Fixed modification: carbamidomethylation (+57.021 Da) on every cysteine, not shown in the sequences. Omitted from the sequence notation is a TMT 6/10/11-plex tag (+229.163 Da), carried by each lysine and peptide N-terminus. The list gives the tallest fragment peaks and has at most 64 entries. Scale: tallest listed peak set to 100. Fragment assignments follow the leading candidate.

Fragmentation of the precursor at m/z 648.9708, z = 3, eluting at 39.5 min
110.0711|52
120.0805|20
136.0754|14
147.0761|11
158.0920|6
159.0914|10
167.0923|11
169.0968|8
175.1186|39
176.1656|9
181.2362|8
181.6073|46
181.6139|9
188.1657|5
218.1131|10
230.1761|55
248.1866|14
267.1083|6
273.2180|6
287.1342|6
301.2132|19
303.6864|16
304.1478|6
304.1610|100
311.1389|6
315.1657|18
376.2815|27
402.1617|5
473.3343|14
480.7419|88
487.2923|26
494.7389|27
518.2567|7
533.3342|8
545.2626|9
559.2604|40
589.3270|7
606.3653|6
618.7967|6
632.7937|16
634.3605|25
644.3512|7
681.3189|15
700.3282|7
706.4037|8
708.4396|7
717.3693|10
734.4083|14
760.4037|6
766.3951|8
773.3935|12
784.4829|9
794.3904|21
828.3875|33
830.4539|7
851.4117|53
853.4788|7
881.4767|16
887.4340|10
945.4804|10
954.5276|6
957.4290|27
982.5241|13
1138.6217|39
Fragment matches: 175.12 [y1+]; 304.16 [y2+]; 518.26 [y4+]; 681.32 [y5+]; 828.39 [y6+]; 957.43 [y7+]; 301.21 [b1+]; 487.29 [b2+]; 634.36 [b3+]; 794.39 [b4+]; 851.41 [b5+]; 494.74 [b6++]; 559.26 [b7++]; 632.79 [b8++]; 158.09 [y1-NH3+]; 287.13 [y2-NH3+]; 402.16 [y3-NH3+]; 606.37 [a3+]; 766.40 [a4+]; 267.11 [HE internal]; 311.14 [FY internal]; 110.07 [Imm-H]; 120.08 [Imm-F]; 136.08 [Imm-Y]; 159.09 [Imm-W]
Leading candidate: AWFCGHEFYVDER (almost certain)
PTMs: only the fixed ones
Formula: C87[13C]4H122N21[15N]O24S
Source protein: Ribosomal protein uL3 glutamine methyltransferase (prmB, P39199)
Location: 97-109
Protein's organism: Escherichia coli
Measured neutral mass: 1943.891 Da

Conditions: Material from Escherichia coli was analysed. Conditions of this sample: strain: DH5-alpha; material: cell lysate digest; medium: LB broth. Proteins were digested with trypsin. Data were collected with HCD fragmentation on Orbitrap Fusion.